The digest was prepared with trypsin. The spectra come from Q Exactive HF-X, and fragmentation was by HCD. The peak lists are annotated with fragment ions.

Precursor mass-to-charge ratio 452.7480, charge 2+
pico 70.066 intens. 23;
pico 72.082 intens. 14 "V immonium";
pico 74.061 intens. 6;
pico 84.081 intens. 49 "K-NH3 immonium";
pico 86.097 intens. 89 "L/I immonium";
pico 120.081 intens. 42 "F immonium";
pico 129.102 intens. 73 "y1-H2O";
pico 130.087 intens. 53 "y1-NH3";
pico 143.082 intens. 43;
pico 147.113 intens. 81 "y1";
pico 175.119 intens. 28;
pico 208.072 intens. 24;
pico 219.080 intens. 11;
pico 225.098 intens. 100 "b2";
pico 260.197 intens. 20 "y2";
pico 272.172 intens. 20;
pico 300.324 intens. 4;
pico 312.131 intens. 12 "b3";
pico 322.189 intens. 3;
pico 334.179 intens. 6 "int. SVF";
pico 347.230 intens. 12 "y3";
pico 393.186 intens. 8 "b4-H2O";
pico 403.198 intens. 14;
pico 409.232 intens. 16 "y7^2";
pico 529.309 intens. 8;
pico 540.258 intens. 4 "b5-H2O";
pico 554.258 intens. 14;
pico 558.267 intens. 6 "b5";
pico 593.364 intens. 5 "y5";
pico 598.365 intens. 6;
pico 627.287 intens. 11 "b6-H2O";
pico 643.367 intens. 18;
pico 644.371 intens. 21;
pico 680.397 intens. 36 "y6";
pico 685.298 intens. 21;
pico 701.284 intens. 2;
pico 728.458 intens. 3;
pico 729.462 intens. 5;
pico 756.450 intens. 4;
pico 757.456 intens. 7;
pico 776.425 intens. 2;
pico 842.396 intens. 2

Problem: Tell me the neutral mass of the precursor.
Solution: Using (m/z − 1.00728) × 2, the mass is 903.481 Da.

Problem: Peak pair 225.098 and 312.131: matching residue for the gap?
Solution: Spacing 87.033 -> serine (S), residue mass 87.032.

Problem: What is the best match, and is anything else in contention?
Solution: SHSVFSIK - confident, 99%

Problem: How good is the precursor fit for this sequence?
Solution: Using the theoretical m/z of 452.7480, one obtains an error of 0.0 ppm.

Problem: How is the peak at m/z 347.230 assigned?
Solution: The signal at m/z 347.230 is annotated y3: the last 3 residues (SIK), charge 1+.

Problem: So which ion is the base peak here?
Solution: m/z 225.098 represents b2, namely the first 2 residues (SH), charge 1+.

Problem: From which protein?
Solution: Kinesin-like protein KIF23 (Kif23, E9Q5G3), residues 301 to 308.